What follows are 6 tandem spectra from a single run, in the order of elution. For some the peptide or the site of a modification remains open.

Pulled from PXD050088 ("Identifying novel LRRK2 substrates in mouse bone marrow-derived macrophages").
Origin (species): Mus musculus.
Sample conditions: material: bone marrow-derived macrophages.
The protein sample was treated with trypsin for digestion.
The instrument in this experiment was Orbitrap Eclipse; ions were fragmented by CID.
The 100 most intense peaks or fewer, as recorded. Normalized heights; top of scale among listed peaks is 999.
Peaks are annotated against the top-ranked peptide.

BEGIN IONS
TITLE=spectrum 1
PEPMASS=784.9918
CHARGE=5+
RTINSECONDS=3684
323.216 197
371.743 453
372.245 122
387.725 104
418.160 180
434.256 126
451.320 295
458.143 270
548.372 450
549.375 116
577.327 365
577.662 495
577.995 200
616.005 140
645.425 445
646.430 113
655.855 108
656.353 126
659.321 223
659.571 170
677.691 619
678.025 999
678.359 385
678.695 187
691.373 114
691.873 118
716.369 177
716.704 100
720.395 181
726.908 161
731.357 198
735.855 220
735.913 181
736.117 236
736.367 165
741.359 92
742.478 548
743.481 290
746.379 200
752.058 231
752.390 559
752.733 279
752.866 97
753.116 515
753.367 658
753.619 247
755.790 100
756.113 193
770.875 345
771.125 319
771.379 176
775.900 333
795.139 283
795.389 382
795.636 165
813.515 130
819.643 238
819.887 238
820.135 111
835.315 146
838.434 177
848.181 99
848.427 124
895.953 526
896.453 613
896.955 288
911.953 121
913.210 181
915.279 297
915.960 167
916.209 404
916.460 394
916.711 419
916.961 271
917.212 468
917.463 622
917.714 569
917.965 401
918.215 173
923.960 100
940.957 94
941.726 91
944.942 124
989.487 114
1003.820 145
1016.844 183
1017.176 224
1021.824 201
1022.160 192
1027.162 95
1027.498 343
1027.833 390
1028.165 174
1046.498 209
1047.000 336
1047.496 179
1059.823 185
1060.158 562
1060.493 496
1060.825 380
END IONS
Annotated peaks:
ion	m/z
y1	451.320
y2	548.372
y3	645.425
y3 2+	323.216
y4	742.478
y4 2+	371.743
y5	813.515
y13 3+	577.327
y16 3+	677.691
b1	434.256
b4 2+	387.725
b10 2+	655.855
b11 2+	691.373
b16 2+	944.942
b28 3+	1059.823
b15-H3PO4 2+	838.434
b16-H3PO4 2+	895.953
b19-H3PO4 2+	1046.498
y4 2+ isotope	372.245
y2 isotope	549.375
y13 3+ isotope	577.662
y13 3+ 2nd isotope	577.995
y3 isotope	646.430
b10 2+ isotope	656.353
y16 3+ isotope	678.025
y16 3+ 2nd isotope	678.359
y16 3+ 3rd isotope	678.695
b11 2+ isotope	691.873
y4 isotope	743.481
b16-H3PO4 2+ isotope	896.453
b16-H3PO4 2+ 2nd isotope	896.955
b19-H3PO4 2+ isotope	1047.000
b19-H3PO4 2+ 2nd isotope	1047.496
b28 3+ isotope	1060.158
b28 3+ 2nd isotope	1060.493
b28 3+ 3rd isotope	1060.825
Peptide call: [+304.2071]-ESPRPPAAAEAPAGS[+79.9663]DGEDGGRRDFVEAPPPK[+304.2071] picked at isotope +2 60%; [+304.2071]-ES[+79.9663]PRPPAAAEAPAGSDGEDGGRRDFVEAPPPK[+304.2071] picked at isotope +2 25%

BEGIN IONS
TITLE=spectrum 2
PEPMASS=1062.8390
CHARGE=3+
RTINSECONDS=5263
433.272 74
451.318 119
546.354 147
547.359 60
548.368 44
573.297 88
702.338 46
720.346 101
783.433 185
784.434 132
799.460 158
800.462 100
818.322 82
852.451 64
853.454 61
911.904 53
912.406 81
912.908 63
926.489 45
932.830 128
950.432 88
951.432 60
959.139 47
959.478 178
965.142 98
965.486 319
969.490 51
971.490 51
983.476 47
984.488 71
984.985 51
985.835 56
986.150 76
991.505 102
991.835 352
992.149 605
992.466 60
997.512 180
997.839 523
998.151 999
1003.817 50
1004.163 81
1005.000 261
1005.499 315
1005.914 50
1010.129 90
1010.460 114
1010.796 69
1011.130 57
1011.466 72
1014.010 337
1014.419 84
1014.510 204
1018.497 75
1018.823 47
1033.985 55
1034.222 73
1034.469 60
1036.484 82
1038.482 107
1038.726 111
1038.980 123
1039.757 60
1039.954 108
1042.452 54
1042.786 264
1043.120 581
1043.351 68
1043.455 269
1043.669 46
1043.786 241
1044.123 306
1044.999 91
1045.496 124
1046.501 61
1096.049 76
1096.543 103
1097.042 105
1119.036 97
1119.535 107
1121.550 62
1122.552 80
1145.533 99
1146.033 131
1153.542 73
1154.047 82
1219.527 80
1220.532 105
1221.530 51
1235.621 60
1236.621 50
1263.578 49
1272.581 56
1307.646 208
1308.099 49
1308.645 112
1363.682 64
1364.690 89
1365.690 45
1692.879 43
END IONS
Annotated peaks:
ion	m/z
y5	573.297
y7	783.433
y8	950.432
y11	1219.527
y17 2+	911.904
y19 2+	1039.954
b1	433.272
b2	546.354
b8	1235.621
b9	1363.682
y8-H3PO4	852.451
y11-H3PO4	1121.550
y21-H3PO4 2+	1096.049
b5-H3PO4	799.460
b2 isotope	547.359
y7 isotope	784.434
b5-H3PO4 isotope	800.462
y8-H3PO4 isotope	853.454
y17 2+ isotope	912.406
y17 2+ 2nd isotope	912.908
y8 isotope	951.432
y21-H3PO4 2+ isotope	1096.543
y21-H3PO4 2+ 2nd isotope	1097.042
y11-H3PO4 isotope	1122.552
y11 isotope	1220.532
y11 2nd isotope	1221.530
b8 isotope	1236.621
b9 isotope	1364.690
b9 2nd isotope	1365.690
Peptide call: [+304.2071]-QIPSS[+79.9663]PLQQPASPNHPGDS[+79.9663]PLPTEAR picked at isotope +1 80%; [+304.2071]-QIPS[+79.9663]SPLQQPASPNHPGDS[+79.9663]PLPTEAR picked at isotope +1 10%

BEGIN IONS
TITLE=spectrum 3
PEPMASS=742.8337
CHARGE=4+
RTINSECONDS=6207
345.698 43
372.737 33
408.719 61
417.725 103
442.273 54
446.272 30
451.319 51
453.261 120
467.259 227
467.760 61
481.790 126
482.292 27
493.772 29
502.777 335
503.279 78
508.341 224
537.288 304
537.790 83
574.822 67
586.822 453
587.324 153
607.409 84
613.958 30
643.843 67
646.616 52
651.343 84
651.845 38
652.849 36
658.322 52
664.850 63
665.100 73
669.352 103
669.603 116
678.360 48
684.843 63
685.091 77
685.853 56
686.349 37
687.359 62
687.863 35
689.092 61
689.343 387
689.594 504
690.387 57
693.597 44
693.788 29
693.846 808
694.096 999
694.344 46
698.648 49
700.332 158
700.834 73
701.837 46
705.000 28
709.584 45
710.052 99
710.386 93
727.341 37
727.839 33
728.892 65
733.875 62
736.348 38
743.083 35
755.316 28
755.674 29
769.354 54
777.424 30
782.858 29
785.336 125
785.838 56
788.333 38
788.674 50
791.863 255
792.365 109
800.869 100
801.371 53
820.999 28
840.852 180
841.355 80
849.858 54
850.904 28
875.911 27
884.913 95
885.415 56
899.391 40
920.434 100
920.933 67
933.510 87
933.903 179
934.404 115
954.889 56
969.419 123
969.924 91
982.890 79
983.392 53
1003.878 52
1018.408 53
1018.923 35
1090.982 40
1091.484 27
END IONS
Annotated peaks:
ion	m/z
y1	451.319
y2	508.341
y3	607.409
y4 2+	372.737
y5 2+	446.272
y6 2+	481.790
y8 2+	574.822
y9 2+	658.322
y11 2+	785.336
y12 2+	849.858
y13 2+	899.391
y14 2+	982.890
y15 2+	1018.408
b1	442.273
b3	690.387
b3 2+	345.698
b4	777.424
b5 2+	417.725
b6	933.510
b6 2+	467.259
b7 2+	502.777
b10 2+	700.332
b15 2+	1003.878
b19 3+	820.999
y11-H3PO4 2+	736.348
y12-H3PO4 2+	800.869
y12-H2O 2+	840.852
y14-H3PO4 2+	933.903
y15-H3PO4 2+	969.419
y18-H3PO4 2+	1090.982
b5-H2O 2+	408.719
b7-H2O 2+	493.772
b8-H3PO4 2+	537.288
b9-H3PO4 2+	586.822
b10-H3PO4 2+	651.343
b15-H3PO4 2+	954.889
b6 2+ isotope	467.760
y6 2+ isotope	482.292
b7 2+ isotope	503.279
b8-H3PO4 2+ isotope	537.790
b9-H3PO4 2+ isotope	587.324
b10-H3PO4 2+ isotope	651.845
b10 2+ isotope	700.834
y11 2+ isotope	785.838
y12-H3PO4 2+ isotope	801.371
y12-H2O 2+ isotope	841.355
y14-H3PO4 2+ isotope	934.404
y15-H3PO4 2+ isotope	969.924
y14 2+ isotope	983.392
y18-H3PO4 2+ isotope	1091.484
Peptide call: [+304.2071]-HTFSGVAS[+79.9663]VESS[+79.9663]S[+79.9663]GEAFHVGK[+304.2071] 70%; [+304.2071]-HTFSGVAS[+79.9663]VES[+79.9663]SS[+79.9663]GEAFHVGK[+304.2071] 25%

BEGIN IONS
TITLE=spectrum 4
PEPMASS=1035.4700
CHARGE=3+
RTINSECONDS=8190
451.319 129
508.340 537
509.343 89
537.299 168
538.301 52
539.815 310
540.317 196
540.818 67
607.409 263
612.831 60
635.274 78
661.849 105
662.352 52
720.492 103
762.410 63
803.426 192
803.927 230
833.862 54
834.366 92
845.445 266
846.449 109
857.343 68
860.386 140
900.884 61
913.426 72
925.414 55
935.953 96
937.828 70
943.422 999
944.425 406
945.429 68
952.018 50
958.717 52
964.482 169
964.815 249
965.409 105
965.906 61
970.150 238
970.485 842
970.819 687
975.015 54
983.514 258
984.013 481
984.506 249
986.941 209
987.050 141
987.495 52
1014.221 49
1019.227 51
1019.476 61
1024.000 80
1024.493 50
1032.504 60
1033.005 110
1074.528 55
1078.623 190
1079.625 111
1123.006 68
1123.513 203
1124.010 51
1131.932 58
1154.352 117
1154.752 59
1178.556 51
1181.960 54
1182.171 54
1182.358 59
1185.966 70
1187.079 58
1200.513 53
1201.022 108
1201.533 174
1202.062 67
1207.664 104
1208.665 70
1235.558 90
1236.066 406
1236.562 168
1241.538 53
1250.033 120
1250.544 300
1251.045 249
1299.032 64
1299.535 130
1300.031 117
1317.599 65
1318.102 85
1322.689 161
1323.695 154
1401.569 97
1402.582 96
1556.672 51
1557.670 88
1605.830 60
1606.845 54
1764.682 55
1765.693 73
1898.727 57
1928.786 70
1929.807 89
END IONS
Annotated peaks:
ion	m/z
y1	451.319
y2	508.340
y3	607.409
y4	720.492
y7	1078.623
y7 2+	539.815
y8	1207.664
y9	1322.689
y9 2+	661.849
y12	1605.830
y12 2+	803.426
y16 2+	1032.504
y17 2+	1123.006
y19 2+	1235.558
b2	635.274
b4	860.386
y16-H3PO4 2+	983.514
y16-NH3 2+	1024.000
b2-H3PO4	537.299
b4-H3PO4	762.410
b5-H3PO4	943.422
b9-H3PO4	1401.569
b12-H2O	1764.682
b12-NH3	1765.693
b14-H3PO4	1928.786
y2 isotope	509.343
b2-H3PO4 isotope	538.301
y7 2+ isotope	540.317
y7 2+ 2nd isotope	540.818
y9 2+ isotope	662.352
y12 2+ isotope	803.927
b5-H3PO4 isotope	944.425
b5-H3PO4 2nd isotope	945.429
y16-H3PO4 2+ isotope	984.013
y16-H3PO4 2+ 2nd isotope	984.506
y16-NH3 2+ isotope	1024.493
y16 2+ isotope	1033.005
y7 isotope	1079.625
y8 isotope	1208.665
y9 isotope	1323.695
b9-H3PO4 isotope	1402.582
y12 isotope	1606.845
Peptide call: [+304.2071]-S[+79.9663]YPQT[+79.9663]PPPS[+79.9663]PSVDEPNM[+15.9949]LVGK[+304.2071] 95%
Monoisotopic mass: 3103.3913 Da | Precursor error: -1.0 ppm | Intensity explained: 49%

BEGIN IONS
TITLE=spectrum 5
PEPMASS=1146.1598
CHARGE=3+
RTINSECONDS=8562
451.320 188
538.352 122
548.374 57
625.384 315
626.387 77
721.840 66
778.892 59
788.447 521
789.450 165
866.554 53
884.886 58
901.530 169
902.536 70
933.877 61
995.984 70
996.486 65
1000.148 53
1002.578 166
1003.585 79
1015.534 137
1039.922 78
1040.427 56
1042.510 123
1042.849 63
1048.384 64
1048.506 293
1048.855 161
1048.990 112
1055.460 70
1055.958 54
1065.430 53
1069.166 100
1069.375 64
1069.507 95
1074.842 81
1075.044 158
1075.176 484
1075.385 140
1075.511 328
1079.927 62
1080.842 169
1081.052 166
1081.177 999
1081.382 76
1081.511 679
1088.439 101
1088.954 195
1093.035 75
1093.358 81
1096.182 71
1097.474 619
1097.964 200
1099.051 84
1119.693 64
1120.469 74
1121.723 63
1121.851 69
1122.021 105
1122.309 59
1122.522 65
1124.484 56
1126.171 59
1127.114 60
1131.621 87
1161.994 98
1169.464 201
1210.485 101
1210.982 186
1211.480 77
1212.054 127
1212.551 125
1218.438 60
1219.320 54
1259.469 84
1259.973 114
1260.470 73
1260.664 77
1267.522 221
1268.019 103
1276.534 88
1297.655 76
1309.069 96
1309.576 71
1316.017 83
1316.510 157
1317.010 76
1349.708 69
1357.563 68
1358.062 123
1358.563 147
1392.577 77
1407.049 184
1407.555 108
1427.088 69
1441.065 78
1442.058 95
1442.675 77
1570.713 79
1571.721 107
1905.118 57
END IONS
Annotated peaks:
ion	m/z
y1	451.320
y2	538.352
y3	625.384
y4	788.447
y5	901.530
y6	1002.578
y7	1131.621
y8	1260.664
y10	1570.713
b12 2+	933.877
b12-H3PO4 2+	884.886
b14-H3PO4 2+	1039.922
b17-H2O 2+	1259.469
b18-H2O 2+	1316.017
b18-NH3 2+	1316.510
b19-H3PO4 2+	1357.563
b20-H2O 2+	1441.065
y3 isotope	626.387
y4 isotope	789.450
y5 isotope	902.536
y6 isotope	1003.585
b14-H3PO4 2+ isotope	1040.427
b17-H2O 2+ isotope	1259.973
b17-H2O 2+ 2nd isotope	1260.470
b18-NH3 2+ isotope	1317.010
b19-H3PO4 2+ isotope	1358.062
b19-H3PO4 2+ 2nd isotope	1358.563
y10 isotope	1571.721
Peptide call: [+304.2071]-S[+79.9663]LLS[+79.9663]HEFQDETDT[+79.9663]EEETLYSSK[+304.2071] 75%; [+304.2071]-SLLS[+79.9663]HEFQDET[+79.9663]DT[+79.9663]EEETLYSSK[+304.2071] 5%; none of these 20%

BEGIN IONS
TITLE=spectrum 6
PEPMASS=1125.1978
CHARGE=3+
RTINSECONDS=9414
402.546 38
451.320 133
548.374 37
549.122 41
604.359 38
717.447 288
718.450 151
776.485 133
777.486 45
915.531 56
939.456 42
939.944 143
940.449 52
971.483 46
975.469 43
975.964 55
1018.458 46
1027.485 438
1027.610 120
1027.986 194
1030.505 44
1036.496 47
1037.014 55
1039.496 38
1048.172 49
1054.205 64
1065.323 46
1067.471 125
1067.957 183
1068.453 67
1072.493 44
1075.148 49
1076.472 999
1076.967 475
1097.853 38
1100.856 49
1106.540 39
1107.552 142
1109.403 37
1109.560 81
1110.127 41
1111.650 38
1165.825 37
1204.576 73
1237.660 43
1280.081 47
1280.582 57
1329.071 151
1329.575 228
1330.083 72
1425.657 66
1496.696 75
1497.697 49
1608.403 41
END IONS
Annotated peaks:
ion	m/z
y1	451.320
y4	776.485
y6	1030.505
y8	1204.576
y15 2+	939.456
y17 2+	1039.496
b3	604.359
b4	717.447
b4 isotope	718.450
y4 isotope	777.486
Peptide call: [+304.2071]-EGLLPAS[+79.9663]DQEAGGPSDIFSSSS[+79.9663]PLDK[+304.2071] picked at isotope +1 50%; [+304.2071]-EGLLPASDQEAGGPS[+79.9663]DIFSSSS[+79.9663]PLDK[+304.2071] picked at isotope +1 15%; [+304.2071]-EGLLPAS[+79.9663]DQEAGGPSDIFSSS[+79.9663]SPLDK[+304.2071] picked at isotope +1 10%; none of these 25%